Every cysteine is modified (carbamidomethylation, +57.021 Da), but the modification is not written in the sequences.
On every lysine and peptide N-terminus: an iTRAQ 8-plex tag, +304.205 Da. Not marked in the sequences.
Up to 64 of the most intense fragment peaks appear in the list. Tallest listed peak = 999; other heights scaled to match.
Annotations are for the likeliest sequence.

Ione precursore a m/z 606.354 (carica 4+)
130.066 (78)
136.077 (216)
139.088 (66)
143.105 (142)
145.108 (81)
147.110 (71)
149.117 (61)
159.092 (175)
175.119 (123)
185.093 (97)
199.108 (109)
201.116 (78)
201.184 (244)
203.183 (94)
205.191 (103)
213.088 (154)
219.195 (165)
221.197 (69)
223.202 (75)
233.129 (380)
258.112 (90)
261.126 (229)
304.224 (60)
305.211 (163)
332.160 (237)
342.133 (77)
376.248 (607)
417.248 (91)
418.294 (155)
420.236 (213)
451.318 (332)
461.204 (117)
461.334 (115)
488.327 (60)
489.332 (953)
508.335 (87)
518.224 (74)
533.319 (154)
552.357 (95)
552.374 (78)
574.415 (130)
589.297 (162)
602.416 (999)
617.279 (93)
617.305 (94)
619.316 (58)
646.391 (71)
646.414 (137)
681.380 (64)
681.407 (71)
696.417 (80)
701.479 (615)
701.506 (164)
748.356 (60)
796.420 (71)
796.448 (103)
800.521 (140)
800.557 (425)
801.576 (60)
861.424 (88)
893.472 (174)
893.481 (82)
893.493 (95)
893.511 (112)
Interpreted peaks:
- y(1)+ +K, 451.318
- y(2)+ +T, 552.374
- y(3)+ +E, 681.407
- y(4)+ +D, 796.448
- y(5)+ +P, 893.493
- b(1)+ +A, 376.248
- b(2)+ +L, 489.332
- b(3)+ +I, 602.416
- b(4)+ +V, 701.479
- b(5)+ +V, 800.557
- a(2)+, 461.334
- a(3)+, 574.415
- int PD-CO, 185.093
- int PD, 213.088
- int PYA, 332.160
- int PYAE, 461.204
- int PYAEG, 518.224
- Y immonium, 136.077
- cleaved tag, 305.211
Candidate sequences:
* ALIVVPYAEGVIPDETK - 99%
Modified residues: only the fixed ones | Chemical formula: C98[13C]14H184N24[15N]2O32 | Theoretical neutral mass: 2421.3980 Da | Matched intensity: 52% | Bonds covered: 10 of 16 | Organism: Felis catus | Precursor neutral mass: 2421.387 Da | Residues whose order the peaks leave open: P6-I12

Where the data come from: The origin of the sample is Felis catus. Cleavage enzyme: trypsin. Instrument used: TripleTOF 5600.